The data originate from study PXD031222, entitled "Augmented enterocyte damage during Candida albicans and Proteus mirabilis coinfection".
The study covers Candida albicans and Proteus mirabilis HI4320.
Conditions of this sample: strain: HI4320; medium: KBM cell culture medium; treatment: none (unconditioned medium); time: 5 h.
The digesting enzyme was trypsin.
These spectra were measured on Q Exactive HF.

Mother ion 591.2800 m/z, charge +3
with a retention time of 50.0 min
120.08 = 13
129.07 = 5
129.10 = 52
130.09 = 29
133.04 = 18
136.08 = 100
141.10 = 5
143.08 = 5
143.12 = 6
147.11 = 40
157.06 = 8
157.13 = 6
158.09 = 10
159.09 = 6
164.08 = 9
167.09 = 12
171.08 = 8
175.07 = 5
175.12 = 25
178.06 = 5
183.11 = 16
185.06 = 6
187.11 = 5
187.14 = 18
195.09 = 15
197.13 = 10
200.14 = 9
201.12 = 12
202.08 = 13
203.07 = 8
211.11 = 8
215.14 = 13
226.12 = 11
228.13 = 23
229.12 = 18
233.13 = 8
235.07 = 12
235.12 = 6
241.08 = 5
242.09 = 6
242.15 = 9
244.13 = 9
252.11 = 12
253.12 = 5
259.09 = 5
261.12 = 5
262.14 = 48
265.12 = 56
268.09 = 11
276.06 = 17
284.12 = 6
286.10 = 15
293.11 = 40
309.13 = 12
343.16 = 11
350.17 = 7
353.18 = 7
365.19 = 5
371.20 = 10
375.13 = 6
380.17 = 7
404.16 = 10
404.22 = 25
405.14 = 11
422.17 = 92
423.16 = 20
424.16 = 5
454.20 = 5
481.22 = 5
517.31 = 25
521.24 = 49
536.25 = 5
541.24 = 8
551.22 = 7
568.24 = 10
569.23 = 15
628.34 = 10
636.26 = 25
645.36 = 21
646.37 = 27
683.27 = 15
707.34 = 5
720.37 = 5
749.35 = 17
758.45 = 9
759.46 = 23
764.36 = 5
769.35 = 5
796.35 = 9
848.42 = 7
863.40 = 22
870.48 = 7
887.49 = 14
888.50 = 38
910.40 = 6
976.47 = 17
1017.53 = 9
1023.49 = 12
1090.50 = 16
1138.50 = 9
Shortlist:
#1 IN[+0.9840]STAGHNLNLDVC[+57.0215]DK (prob. 0.80)
#2 INSTAGHN[+0.9840]LNLDVC[+57.0215]DK (prob. 0.10)
The doubt is over which residue is modified.
Protein match: Large ribosomal subunit protein bL31 (rpmE, B4F176)
Neutral mass: 1770.818 Da
Annotated peaks (best match):
y1-H2O 129.10
y1-NH3 130.09
Imm-C(cam) 133.04
y1 147.11
a2 201.12
b2-H2O 211.11
b2 229.12
y2-H2O 244.13
y4++ 261.12
y2 262.14
int. GHN 309.13
int. NLD 343.16
int. HNL 365.19
int. DVC[+57.0215] 375.13
int. AGHN 380.17
y3-H2O 404.16
y3-NH3 405.14
y3 422.17
y4 521.24
y5 636.26
y6 749.35
b8 796.35
y7 863.40
y8 976.47
b10 1023.49